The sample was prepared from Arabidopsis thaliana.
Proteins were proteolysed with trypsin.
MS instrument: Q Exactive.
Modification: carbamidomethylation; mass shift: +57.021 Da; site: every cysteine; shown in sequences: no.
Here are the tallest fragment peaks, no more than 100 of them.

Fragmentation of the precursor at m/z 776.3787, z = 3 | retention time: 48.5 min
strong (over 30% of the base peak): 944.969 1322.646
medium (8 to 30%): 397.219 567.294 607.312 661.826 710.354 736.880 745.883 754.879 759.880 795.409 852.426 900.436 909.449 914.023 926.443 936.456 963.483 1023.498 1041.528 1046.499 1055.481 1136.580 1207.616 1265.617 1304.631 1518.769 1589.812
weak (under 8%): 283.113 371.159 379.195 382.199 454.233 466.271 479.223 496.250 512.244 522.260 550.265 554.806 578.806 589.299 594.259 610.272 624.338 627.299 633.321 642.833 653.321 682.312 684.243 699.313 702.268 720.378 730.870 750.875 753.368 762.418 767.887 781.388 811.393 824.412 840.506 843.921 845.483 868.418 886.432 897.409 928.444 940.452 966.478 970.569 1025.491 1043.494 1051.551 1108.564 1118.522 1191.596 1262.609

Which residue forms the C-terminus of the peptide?
The residue is tyrosine (Y).

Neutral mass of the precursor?
The m/z less the proton mass (1.00728), all multiplied by 3, is 2326.114 Da.

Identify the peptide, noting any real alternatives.
GPIENLFDHIADPVANNAWAY (near certain, 99%)

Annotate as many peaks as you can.
b4-H2O+: 379.195
internal PIEN: 454.233
internal PVANNA: 567.294
b6-NH3+: 607.312
b6+: 624.338
b12-NH3++: 653.321
b12++: 661.826
b13++: 710.354
b14-H2O++: 750.875
b14++: 759.880
b15++: 795.409
b16-NH3++: 843.921
b16++: 852.426
b8-H2O+: 868.418
b8+: 886.432
b17-H2O++: 900.436
b17++: 909.449
b18-NH3++: 936.456
b18++: 944.969
b9+: 1023.498
b10+: 1136.580
b11+: 1207.616
y12+: 1304.631
b12+: 1322.646
b14+: 1518.769
b15+: 1589.812

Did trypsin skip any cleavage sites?
Zero.

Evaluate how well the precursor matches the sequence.
That is an error of +5.3 ppm, since the calculated m/z is 776.3746.